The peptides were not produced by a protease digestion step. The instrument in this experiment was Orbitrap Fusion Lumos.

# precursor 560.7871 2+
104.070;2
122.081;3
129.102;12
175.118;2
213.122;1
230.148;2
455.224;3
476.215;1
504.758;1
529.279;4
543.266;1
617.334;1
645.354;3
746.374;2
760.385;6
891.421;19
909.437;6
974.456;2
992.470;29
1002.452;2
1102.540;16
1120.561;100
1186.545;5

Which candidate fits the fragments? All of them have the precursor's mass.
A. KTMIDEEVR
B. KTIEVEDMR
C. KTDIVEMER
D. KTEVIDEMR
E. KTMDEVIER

E: KTMDEVIER. Series b and y, matched ions: 5 for A, 4 for B, 4 for C, 4 for D and 7 for E.

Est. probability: 99%
Interpreted peaks: 175.118 [y1], 213.122 [b2-NH3], 230.148 [b2], 476.215 [b4], 645.354 [y5], 760.385 [y6], 891.421 [y7], 974.456 [y8-H2O], 992.470 [y8], 1120.561 [p]